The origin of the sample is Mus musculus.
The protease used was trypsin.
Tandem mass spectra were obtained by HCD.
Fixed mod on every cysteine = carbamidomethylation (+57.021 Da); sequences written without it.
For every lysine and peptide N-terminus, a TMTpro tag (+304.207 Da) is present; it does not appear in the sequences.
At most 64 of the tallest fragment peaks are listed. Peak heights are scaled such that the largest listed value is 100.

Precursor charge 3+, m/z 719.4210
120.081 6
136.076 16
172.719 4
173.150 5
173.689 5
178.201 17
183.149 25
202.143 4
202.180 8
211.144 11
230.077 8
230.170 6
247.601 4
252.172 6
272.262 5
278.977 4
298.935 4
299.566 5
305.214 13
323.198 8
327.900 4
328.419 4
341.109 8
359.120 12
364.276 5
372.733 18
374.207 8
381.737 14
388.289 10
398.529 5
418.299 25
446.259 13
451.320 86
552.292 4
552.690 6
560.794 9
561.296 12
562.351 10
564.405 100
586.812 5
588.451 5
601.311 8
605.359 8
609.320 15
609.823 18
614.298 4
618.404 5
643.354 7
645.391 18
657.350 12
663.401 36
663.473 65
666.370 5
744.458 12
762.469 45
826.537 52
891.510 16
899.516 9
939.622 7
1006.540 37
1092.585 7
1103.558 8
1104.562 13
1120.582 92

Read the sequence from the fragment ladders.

Neutral mass 2155.241 Da (precursor m/z 719.4210, 3+).

The y ions, taken from the C-terminus, build up from water plus a proton (19.018):
y1 451.320: +432.302 = K(+304.21)
y2 564.405: +113.085 = L/I
y3 663.473: +99.068 = V
y4 826.537: +163.064 = Y
y5 939.622: +113.085 = L/I
MH+ minus the last y ion: 1216.63 = a stretch of undetermined residues

b ions read from the N-terminal end; the starting point is a proton (1.007):
b1 418.299: +417.292 = L/I with the terminal +304.21
b3 562.351: +144.052 = a gap that could be G + S
b4 663.401: +101.050 = T
b5 762.469: +99.068 = V
b6 891.510: +129.041 = E
b7 1006.540: +115.030 = D
b8 1120.582: +114.042 = N

Between the cleavages of b 1120.582 and y 939.622, by the precursor mass: 97.05 = P

What the steps support is L{144.052}TVEDNPLYVLK; they leave the rest open. I and L are not distinguished.

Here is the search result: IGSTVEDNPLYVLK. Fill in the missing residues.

144.052 = GS (calculated 144.053)
Its calculated mass is 2155.239 Da, and the precursor gives 2155.241.

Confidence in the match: very high
Annotated peaks: 564.405 = y2, 1120.582 = b8, 451.320 = y1, 663.473 = y3, 826.537 = y4, 762.469 = b5, 1006.540 = b7, 663.401 = b4, 418.299 = b1, 183.149 = int(PL-28), 645.391 = b4-18, 136.076 = immonium Y, 891.510 = b6, 305.214 = intact tag, 359.120 = int(EDN), 744.458 = b5-18, 211.144 = int(PL), 562.351 = b3, 1103.558 = b8-17, 341.109 = int(EDN-18), 230.077 = int(DN), 374.207 = int(PLY), 939.622 = y5, 1092.585 = a8